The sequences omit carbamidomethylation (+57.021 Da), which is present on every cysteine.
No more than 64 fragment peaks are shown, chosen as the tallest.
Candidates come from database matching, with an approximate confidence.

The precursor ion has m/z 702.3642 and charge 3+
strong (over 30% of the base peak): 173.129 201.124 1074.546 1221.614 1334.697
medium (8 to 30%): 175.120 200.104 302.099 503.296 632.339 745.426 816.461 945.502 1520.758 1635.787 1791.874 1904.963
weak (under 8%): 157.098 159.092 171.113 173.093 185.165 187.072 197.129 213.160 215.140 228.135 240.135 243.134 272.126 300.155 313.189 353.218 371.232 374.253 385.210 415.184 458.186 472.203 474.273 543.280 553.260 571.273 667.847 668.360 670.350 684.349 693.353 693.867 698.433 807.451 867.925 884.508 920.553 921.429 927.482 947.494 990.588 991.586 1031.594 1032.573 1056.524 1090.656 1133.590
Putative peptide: TVLGVDGELFEEALEEAKR
Match confidence: confident, 99%
Close rivals: none
Mods: none; Precursor mass error: +0.9 ppm; Explained intensity: 82%; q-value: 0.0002; Protein: Pyruvate, phosphate dikinase (ppdK, A0ABY3Z840); Protein positions: 155-173; Species: Streptomyces rimosus; Observed mass: 2104.071 Da
Fragment matches:
157.098	int. GV
171.113	int. LG
173.129	a2
175.120	y1
185.165	int. VL-CO
187.072	int. GE
201.124	b2
213.160	int. VL
215.140	int. EL-CO
243.134	int. EL
272.126	int. GVD
300.155	int. GEL
302.099	int. DGE
353.218	b4-H2O
371.232	b4
374.253	y3
385.210	int. LGVD
415.184	int. DGEL
503.296	y4
632.339	y5
667.847	y11 2+
745.426	y6
816.461	y7
867.925	y15 2+
927.482	y8-H2O
945.502	y8
1056.524	y9-H2O
1074.546	y9
1221.614	y10
1334.697	y11
1520.758	y13
1635.787	y14
1791.874	y16
1904.963	y17

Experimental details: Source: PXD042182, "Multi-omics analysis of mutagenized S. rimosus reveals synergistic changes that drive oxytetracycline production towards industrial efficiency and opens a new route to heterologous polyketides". The sample comes from Streptomyces rimosus subsp. rimosus. Sample details: material: cells. Protein digestion was performed with trypsin. The measurements were made on Q Exactive HF. These are deconvoluted peaks, so an ion of higher charge, the precursor included, can appear at its 1+ m/z.